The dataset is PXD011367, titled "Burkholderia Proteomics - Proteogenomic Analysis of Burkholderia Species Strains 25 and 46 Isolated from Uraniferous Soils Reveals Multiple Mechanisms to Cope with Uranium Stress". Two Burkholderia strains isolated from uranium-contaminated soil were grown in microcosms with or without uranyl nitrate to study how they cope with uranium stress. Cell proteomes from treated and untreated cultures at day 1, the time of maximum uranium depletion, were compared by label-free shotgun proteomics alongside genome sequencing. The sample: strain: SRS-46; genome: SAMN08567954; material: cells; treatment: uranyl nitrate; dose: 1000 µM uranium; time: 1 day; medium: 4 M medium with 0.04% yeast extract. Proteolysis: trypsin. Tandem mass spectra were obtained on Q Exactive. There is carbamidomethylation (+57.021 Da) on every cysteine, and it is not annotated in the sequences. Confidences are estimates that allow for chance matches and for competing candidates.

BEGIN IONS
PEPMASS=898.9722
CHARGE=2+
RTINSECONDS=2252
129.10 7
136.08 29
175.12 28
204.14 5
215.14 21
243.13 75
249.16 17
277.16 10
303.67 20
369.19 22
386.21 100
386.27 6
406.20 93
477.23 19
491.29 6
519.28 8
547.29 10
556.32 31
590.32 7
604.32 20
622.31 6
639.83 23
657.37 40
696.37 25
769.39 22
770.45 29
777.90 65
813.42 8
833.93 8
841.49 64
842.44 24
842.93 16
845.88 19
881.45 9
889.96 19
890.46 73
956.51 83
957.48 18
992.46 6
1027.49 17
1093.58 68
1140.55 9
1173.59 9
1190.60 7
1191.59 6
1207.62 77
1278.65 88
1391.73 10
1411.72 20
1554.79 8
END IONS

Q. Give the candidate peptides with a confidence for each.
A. IEYLANHDALTGLPNR, 99%

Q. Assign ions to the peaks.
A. 175.12 (y1), 386.21 (y3), 556.32 (y5), 657.37 (y6), 770.45 (y7), 841.49 (y8), 956.51 (y9), 1093.58 (y10), 547.29 (y10^2+), 1207.62 (y11), 604.32 (y11^2+), 1278.65 (y12), 639.83 (y12^2+), 1391.73 (y13), 696.37 (y13^2+), 1554.79 (y14), 777.90 (y14^2+), 243.13 (b2), 406.20 (b3), 519.28 (b4), 590.32 (b5), 1027.49 (b9), 1411.72 (b13), 369.19 (y3-NH3), 1190.60 (y11-NH3), 769.39 (y14-NH3^2+), 215.14 (a2), 491.29 (a4), 889.96 (parent-H2O^2+), 890.46 (parent-NH3^2+), 249.16 (int(YL-CO)), 277.16 (int(YL)), 477.23 (int(EYLA)), 136.08 (Imm-Y)

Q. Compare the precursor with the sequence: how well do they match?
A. m/z calculated: 898.9681. Resulting error: +4.5 ppm.

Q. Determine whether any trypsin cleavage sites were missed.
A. It has none.

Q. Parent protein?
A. Diguanylate cyclase (WT26_01435, A0A1B4PLD6, Burkholderia cepacia), residues 262 to 277 (other genes whose proteins hold it: 11).

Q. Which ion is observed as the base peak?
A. The signal at m/z 386.21 corresponds to y3, namely the last 3 residues (PNR), charge 1+.